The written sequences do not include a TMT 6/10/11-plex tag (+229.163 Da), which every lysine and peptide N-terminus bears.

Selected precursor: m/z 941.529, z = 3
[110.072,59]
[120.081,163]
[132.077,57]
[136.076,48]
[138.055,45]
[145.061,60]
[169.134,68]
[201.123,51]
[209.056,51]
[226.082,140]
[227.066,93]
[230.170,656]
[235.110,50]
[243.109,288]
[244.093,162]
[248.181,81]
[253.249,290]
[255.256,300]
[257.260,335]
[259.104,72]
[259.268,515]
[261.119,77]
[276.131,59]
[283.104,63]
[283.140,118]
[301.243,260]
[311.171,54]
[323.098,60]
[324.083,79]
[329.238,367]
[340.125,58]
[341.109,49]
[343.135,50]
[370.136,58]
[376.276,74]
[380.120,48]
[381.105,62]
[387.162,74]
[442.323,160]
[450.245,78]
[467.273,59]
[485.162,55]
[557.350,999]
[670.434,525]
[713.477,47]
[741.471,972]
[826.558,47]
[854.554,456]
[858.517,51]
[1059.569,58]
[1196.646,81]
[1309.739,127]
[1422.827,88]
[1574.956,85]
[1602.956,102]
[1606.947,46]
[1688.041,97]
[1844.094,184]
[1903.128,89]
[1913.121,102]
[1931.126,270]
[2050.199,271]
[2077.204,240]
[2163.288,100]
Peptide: VLDLAIPVNRPGQIQSFLLSGNQN (confidence 45%); else VLDLAIPVNRPGQLQSFLLSGNQN (confidence 45%)
The I/L forms fit the peaks equally well.
Observed mass: 2821.565 Da
Labelled peaks (top candidate): 261.12 [y2]; 329.24 [b1]; 442.32 [b2]; 557.35 [b3]; 670.43 [b4]; 741.47 [b5]; 854.55 [b6]; 1602.96 [b13]; 858.52 [b14 2+]; 1844.09 [b15]; 1931.13 [b16]; 243.11 [y2-H2O]; 244.09 [y2-NH3]; 1913.12 [b16-H2O]; 301.24 [a1]; 713.48 [a5]; 826.56 [a6]; 1574.96 [a13]; 1903.13 [a16]; 145.06 [int. SG]; 201.12 [int. LS]; 235.11 [int. SF]; 259.10 [int. SGN]; 283.14 [int. PGQ]; 311.17 [int. PVN]; 387.16 [int. SGNQ]; 467.27 [int. PVNR]; 120.08 [imm(F)]; 230.17 [intact tag]

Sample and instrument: This one is from Lathyrus oleraceus subsp. oleraceus. Sample conditions: material: seed protein isolate. Digest: trypsin. Note that the instrument was Q Exactive.